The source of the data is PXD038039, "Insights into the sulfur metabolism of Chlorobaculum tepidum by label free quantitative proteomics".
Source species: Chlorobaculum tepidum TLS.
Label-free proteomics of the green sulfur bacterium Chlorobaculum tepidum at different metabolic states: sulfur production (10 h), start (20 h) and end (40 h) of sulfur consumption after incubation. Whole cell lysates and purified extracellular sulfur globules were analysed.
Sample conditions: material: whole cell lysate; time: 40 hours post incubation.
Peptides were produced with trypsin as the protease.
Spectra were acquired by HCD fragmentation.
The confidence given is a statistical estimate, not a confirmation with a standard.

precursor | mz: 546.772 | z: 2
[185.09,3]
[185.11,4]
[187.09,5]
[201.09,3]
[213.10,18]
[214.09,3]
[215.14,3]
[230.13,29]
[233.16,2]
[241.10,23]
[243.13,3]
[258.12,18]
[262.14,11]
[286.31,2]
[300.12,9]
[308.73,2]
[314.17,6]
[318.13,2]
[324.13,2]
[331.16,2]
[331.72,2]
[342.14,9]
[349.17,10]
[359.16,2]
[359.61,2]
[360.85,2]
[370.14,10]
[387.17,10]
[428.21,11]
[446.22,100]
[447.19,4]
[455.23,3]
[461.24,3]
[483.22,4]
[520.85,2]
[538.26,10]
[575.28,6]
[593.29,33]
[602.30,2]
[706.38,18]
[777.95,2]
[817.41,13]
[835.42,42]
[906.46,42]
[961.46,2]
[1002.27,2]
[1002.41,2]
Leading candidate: WAELFPSDK
Reliability: 0.99
Runners-up: none
PTMs: none
Theoretical neutral mass: 1091.5288 Da
Share of listed intensity explained: 78%
Protein: Bacteriochlorophyll a protein (fmoA, Q46393)
Protein's organism: Chlorobaculum tepidum
Order not shown by the fragments: D8-K9
Annotation:
m/z 262.14: y2 +DK
m/z 349.17: y3 +S
m/z 446.22: y4 +P
m/z 593.29: y5 +F
m/z 706.38: y6 +L
m/z 835.42: y7 +E
m/z 906.46: y8 +A
m/z 258.12: b2 +WA
m/z 387.17: b3 +E
m/z 331.16: y3-H2O
m/z 428.21: y4-H2O
m/z 575.28: y5-H2O
m/z 817.41: y7-H2O
m/z 230.13: a2
m/z 538.26: prec-NH3++
m/z 185.09: PS internal
m/z 201.09: AE internal
m/z 215.14: EL-CO internal
m/z 243.13: EL internal
m/z 300.12: PSD internal
m/z 314.17: AEL internal
m/z 447.19: FPSD internal
m/z 461.24: AELF internal